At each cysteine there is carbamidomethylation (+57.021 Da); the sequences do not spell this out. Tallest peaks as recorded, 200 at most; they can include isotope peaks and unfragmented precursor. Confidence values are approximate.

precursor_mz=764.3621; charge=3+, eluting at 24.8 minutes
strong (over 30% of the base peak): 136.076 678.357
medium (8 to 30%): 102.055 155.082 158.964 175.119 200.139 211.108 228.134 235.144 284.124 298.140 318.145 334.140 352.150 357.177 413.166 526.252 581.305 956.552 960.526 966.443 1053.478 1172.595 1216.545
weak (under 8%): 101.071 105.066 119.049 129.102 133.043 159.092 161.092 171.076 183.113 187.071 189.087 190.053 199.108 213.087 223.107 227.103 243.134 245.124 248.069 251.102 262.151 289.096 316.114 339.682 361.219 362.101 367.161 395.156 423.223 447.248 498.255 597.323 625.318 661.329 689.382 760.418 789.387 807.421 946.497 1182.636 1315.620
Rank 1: TSYVPGEEIVYSCQPGYVSR, probability 99%
Mods: only the fixed ones
Share of listed intensity explained: 64%
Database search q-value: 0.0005
Taxon: Equus caballus
Observed mass: 2290.064 Da
Residues the ladder does not order: T1-S2, V4-I9, C13-Q14, G16-Y17
Fragment ions:
Q immonium	101.071
E immonium	102.055
C(cam) immonium	133.043
Y immonium	136.076
internal PG	155.082
a2	161.092
b2-H2O	171.076
y1	175.119
internal GE	187.071
b2	189.087
internal SY-CO	223.107
internal EI	243.134
y2-NH3	245.124
internal SC	248.069
internal SY	251.102
y2	262.151
internal PGE	284.124
internal CQ	289.096
internal GEE	316.114
internal PGY	318.145
b3-H2O	334.140
y6++	339.682
b3	352.150
y3	361.219
internal PGEE	413.166
internal PGEEI	526.252
y5	581.305
internal PGEEIV	625.318
y6-NH3	661.329
y6	678.357
y7-NH3	789.387
y8	966.443
y9	1053.478
y10	1216.545
y11	1315.620

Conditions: organism=Equus caballus. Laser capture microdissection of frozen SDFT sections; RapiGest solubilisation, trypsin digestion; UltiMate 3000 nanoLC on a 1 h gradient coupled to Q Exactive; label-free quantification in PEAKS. Recorded for this sample: material: superficial digital flexor tendon interfascicular matrix; time: foetus (6-9 months gestation). Protease used: trypsin. Data were collected on Q Exactive.